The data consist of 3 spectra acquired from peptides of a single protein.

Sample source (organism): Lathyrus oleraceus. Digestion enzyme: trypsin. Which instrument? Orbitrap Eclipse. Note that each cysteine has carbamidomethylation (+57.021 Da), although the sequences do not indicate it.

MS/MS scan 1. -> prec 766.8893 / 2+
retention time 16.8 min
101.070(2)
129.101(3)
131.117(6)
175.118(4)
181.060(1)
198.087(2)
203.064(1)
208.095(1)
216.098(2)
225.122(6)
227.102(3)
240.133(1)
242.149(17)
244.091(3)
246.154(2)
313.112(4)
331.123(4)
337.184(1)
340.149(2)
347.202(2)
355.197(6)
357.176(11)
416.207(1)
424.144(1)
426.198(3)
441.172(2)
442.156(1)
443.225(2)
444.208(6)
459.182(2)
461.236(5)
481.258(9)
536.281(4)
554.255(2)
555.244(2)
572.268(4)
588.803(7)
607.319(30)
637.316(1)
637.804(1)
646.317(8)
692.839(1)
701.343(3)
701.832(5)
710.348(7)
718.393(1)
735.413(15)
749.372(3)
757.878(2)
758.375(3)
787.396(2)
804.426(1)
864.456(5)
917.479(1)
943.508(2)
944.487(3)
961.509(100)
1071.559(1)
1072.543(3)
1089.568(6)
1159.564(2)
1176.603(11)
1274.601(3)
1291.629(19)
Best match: LQDSQPEKPYTAR
Reliability: 99%
Fragment matches: 961.509: y8, 607.319: y5, 1291.629: y11, 242.149: b2, 735.413: y6, 357.176: b3, 1176.603: y10, 481.258: y8^2+, 646.317: y11^2+, 588.803: y10^2+, 710.348: y12^2+, 355.197: int. PEK, 225.122: b2-NH3, 444.208: b4, 1089.568: y9, 701.832: y12-NH3^2+, 864.456: y7, 313.112: int. QDS-H2O, 175.118: y1, 536.281: y9-H2O^2+, 572.268: b5, 331.123: int. QDS, 1274.601: y11-NH3, 227.102: int. PE, 944.487: y8-NH3, 426.198: b4-H2O, 244.091: int. QD, 758.375: parent-NH3^2+, 1072.543: y9-NH3, 701.343: y12-H2O^2+, 757.878: parent-H2O^2+, 246.154: y2, 555.244: b5-NH3, 943.508: y8-H2O, 554.255: b5-H2O, 340.149: b3-NH3, 459.182: int. QDSQ, 347.202: y3, 216.098: int. SQ, 1159.564: y10-NH3, 101.070: immonium Q, 198.087: int. SQ-H2O, 637.804: y11-NH3^2+, 718.393: y6-NH3, 203.064: int. DS, 1071.559: y9-H2O, 337.184: int. PEK-H2O, 637.316: y11-H2O^2+

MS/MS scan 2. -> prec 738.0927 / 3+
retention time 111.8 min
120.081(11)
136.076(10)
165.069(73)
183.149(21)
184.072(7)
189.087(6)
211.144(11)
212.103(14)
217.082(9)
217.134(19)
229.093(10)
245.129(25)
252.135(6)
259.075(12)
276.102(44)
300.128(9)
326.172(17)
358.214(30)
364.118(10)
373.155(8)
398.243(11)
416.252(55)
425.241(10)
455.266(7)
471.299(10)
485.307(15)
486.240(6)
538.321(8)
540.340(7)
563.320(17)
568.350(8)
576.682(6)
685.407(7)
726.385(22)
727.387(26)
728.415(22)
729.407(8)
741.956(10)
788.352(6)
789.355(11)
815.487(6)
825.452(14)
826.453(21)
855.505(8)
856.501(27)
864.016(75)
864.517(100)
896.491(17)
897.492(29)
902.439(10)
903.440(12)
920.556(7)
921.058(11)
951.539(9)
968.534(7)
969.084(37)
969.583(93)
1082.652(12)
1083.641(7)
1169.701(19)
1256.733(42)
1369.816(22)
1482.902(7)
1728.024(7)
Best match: M[Oxidation]QPLPFLLSSLLQSRPQLK
Reliability: 99%
Fragment matches: 864.517: y15^2+ isotope, 969.583: y8, 864.016: y15^2+, 276.102: b2, 1256.733: y11, 969.084: y17^2+, 358.214: int. LPF, 856.501: y7, 1369.816: y12, 1169.701: y10, 485.307: y4, 212.103: b2-CH4SO, 259.075: b2-NH3, 120.081: immonium F, 921.058: y16^2+ isotope, 741.956: y13^2+, 471.299: int. LPFL, 568.350: int. PLPFL, 855.505: y15-NH3^2+, 373.155: b3, 1482.902: y13, 455.266: int. PLPF, 685.407: y12^2+, 920.556: y16^2+, 815.487: y14^2+, 486.240: b4
Probably mixed in: SEM[Oxidation]PLDVLINNAAVYFPTAK/3 at m/z 737.05, with 217.082: b2, 364.118: b3, 416.252: y4, 563.320: y5, 726.385: y6, 788.352: b7, 825.452: y7, 896.491: y8

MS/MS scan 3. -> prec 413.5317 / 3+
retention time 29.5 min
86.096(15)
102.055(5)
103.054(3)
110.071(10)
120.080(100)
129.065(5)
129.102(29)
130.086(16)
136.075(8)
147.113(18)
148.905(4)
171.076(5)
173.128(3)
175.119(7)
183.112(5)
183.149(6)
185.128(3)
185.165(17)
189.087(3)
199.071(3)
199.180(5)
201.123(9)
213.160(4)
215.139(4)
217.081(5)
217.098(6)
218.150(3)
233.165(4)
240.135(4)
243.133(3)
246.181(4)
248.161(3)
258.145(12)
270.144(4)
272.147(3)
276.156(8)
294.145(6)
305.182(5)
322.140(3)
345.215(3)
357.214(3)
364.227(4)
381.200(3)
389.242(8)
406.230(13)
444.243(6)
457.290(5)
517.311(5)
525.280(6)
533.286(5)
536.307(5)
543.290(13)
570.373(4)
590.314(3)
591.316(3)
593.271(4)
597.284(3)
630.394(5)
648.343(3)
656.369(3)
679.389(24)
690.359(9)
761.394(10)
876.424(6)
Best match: FNTDAFHTGTK
Reliability: 99%
Fragment matches: 120.080: immonium F, 129.102: y1-H2O, 147.113: y1, 130.086: y1-NH3, 543.290: y5, 406.230: y4, 761.394: y7, 110.071: immonium H, 690.359: y6, 876.424: y8, 525.280: y5-H2O, 305.182: y3, 217.081: int. TD, 189.087: int. TD-CO, 272.147: y5^2+, 199.071: int. TD-H2O, 381.200: y7^2+, 248.161: y2

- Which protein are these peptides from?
  AIG1-type G domain-containing protein (KIW84_050072, A0A9D4WIU8, Pisum sativum).

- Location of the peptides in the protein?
  FNTDAFHTGTK (552-562), LQDSQPEKPYTAR (745-757), MQPLPFLLSSLLQSRPQLK (760-778).

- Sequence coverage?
  Sequence coverage is 4% (43 of 1158 residues).